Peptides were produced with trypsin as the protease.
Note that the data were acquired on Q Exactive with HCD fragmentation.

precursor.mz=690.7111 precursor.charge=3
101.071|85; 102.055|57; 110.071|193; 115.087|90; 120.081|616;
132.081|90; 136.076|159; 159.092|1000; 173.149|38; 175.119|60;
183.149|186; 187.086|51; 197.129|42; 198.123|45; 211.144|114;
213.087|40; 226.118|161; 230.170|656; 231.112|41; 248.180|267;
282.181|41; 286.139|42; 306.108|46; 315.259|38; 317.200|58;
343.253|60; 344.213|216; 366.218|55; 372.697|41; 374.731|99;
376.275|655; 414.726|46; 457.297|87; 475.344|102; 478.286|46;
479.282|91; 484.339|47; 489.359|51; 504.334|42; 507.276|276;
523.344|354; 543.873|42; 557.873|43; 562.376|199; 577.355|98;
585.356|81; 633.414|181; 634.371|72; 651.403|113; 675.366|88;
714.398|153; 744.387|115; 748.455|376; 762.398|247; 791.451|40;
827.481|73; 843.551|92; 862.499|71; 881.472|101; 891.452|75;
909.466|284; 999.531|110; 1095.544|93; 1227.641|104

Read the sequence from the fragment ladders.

The precursor at m/z 690.7111, charge 3+, has a neutral mass of 2069.111 Da.

y ladder from the C-terminus, baseline water + proton = 19.018:
y1 376.275: +357.257 = K(+229.16)
y2 523.344: +147.069 = F
y3 651.403: +128.059 = Q
y4 748.455: +97.052 = P
y5 862.499: +114.044 = N
Final y -> MH+: 1207.62 = unidentified residues

b-ion series, N-terminus onward, starting at 1.007 (a proton):
b1 344.213: +343.206 = N with the terminal +229.16
b2 507.276: +163.063 = Y
b4 675.366: +168.090 = a gap that fits A + P (order open)
b5 762.398: +87.032 = S
b6 909.466: +147.068 = F
b7 1095.544: +186.078 = W

Joining the ladders at b 1095.544 and y 862.499: 113.08 = L/I

From these steps alone: (tmt)-NY[gap 168.090]SFWLNPQFK(tmt). Each L may be isoleucine.

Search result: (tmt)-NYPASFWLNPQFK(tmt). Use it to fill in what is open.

168.090 = PA (calculated 168.090)
Peptide mass: 2069.114 Da (calculated).

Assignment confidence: very strong
Peak assignments:
101.071 → immonium Q
120.081 → immonium F
136.076 → immonium Y
159.092 → immonium W
198.123 → int(PQ-CO)
226.118 → int(PQ)
230.170 → tag ion
344.213 → b1
366.218 → y4-NH3++
374.731 → y4++
376.275 → y1
479.282 → a2
507.276 → b2
523.344 → y2
634.371 → y3-NH3
651.403 → y3
675.366 → b4
744.387 → b5-H2O
748.455 → y4
762.398 → b5
862.499 → y5
881.472 → a6
891.452 → b6-H2O
909.466 → b6
1095.544 → b7